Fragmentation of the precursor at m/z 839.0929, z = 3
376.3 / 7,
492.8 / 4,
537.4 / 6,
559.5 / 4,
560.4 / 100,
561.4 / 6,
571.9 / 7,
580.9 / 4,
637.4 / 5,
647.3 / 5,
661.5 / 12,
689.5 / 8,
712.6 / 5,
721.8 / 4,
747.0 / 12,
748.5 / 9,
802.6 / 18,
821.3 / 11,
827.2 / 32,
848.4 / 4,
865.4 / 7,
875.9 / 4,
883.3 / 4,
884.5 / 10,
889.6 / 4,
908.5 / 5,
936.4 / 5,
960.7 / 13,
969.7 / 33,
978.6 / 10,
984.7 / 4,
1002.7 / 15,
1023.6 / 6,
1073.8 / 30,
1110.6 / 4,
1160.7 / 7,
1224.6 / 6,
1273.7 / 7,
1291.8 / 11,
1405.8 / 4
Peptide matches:
* [TMT6plex]-QMSIISLASMNSDC[Carbamidomethyl]STPSK[TMT6plex]	confident, 99%
Elemental formula: C98[13C]8H181N25[15N]2O36S3
Error: +1.4 ppm
Share of listed intensity explained: 77%
Protein: Dedicator of cytokinesis protein 2 (DOCK2, Q92608)
Protein positions: 1642-1660
Species: Homo sapiens
Neutral mass: 2514.257 Da
Residues whose order the peaks leave open: Q1-I4, P17-S18
Explained peaks:
376.3: y1
560.4: y3
561.4: y3 13C
571.9: b9-H2O++
580.9: b9++
637.4: b10-H2O++
661.5: y4
689.5: b4
721.8: y11++
747.0: b12++
748.5: y5
802.6: b5
884.5: b14++
889.6: b6
908.5: y6
969.7: b16-H2O++
978.6: b16++
984.7: b7-H2O
1002.7: b7
1023.6: y7
1073.8: b8
1110.6: y8
1160.7: b9
1224.6: y9
1273.7: b10-H2O
1291.8: b10
1405.8: b11

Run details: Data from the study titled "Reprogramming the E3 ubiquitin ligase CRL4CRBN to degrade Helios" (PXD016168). Biological source: Homo sapiens. Experimental condition: run type: fraction series; strain: Jurkat; material: cells; health: T-cell acute lymphoblastic leukemia cell line; time: 4 hours; tmt channels: vehicle (DMSO) x3, ALV1 1 µM, ALV2 1 µM; fraction: 20. The protease used was trypsin. Instrument: Orbitrap Fusion Lumos; fragmentation: CID. Fragment m/z values are accurate only to about 0.5.